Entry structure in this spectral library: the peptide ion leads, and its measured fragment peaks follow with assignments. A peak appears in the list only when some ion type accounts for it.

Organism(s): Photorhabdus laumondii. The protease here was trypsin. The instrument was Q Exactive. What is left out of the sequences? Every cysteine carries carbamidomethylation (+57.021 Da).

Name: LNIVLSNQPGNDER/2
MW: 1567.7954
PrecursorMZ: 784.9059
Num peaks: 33
175.119 58 y1
185.165 57 IV-28 internal
200.140 85 a2
211.108 58 b2-17
213.160 86 IV internal
228.135 999 b2
304.162 226 y2
313.224 47 a3
327.203 106 NIV internal
341.219 601 b3
412.292 66 a4
419.190 25 y3
423.261 39 b4-17
440.287 217 b4
443.223 24 LSNQ internal
525.379 27 a5
553.371 48 b5
590.255 31 y5
670.276 40 y6-17
687.306 705 y6
798.339 51 y7-17
815.366 108 y7
865.480 26 b8-17
882.507 38 b8
912.389 28 y8-17
929.409 229 y8
999.415 54 y9-17
1016.441 652 y9
1112.502 77 y10-17
1129.525 683 y10
1211.572 36 y11-17
1228.594 341 y11
1341.679 67 y12
Confidence: very strong